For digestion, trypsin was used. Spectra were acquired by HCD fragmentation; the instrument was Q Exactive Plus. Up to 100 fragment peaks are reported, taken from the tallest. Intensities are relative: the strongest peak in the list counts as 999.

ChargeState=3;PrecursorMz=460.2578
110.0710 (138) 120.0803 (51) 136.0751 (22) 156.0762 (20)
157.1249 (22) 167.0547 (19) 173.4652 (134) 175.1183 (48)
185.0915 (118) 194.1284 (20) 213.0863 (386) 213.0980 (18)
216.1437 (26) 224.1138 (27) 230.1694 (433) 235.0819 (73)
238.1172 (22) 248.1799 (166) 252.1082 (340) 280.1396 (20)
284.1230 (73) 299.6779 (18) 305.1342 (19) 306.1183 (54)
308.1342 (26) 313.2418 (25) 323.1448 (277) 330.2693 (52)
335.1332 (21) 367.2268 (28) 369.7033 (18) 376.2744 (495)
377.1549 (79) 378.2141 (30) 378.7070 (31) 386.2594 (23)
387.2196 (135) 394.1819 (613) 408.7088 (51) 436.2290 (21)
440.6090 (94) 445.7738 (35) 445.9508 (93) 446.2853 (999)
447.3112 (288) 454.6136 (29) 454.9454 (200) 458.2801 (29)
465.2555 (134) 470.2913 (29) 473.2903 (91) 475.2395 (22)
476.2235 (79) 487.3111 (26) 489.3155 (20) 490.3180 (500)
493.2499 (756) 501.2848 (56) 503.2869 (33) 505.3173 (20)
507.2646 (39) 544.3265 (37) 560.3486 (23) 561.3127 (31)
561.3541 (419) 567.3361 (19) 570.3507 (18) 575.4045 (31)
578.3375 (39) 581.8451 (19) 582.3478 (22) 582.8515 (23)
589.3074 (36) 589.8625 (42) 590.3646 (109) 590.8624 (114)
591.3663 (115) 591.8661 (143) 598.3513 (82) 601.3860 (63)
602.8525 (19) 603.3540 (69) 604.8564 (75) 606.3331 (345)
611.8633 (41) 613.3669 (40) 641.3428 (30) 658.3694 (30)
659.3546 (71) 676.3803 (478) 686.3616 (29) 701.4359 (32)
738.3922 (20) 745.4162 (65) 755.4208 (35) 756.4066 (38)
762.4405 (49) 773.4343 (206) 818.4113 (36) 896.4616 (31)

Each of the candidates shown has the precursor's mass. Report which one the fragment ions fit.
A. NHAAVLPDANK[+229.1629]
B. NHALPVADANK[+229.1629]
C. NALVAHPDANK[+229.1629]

A; NHAAVLPDANK[+229.1629].

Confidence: 99%
Ions assigned:
y1	376.2744
y2	490.3180
y3	561.3541
y4	676.3803
y5	773.4343
y5++	387.2196
b2	252.1082
b3	323.1448
b4	394.1819
b5	493.2499
b6	606.3331
b8	818.4113
y2-NH3	473.2903
y3-NH3	544.3265
y4-H2O	658.3694
y4-NH3	659.3546
y5-H2O	755.4208
y5-NH3	756.4066
y5-H2O++	378.2141
y5-NH3++	378.7070
b2-NH3	235.0819
b3-H2O	305.1342
b3-NH3	306.1183
b4-NH3	377.1549
b5-H2O	475.2395
b5-NH3	476.2235
b6-NH3	589.3074
b7-NH3	686.3616
a2	224.1138
a5	465.2555
a6	578.3375
PD-CO internal	185.0915
PD internal	213.0863
HAA internal	280.1396
PDA internal	284.1230
imm H	110.0710
tag ion	230.1694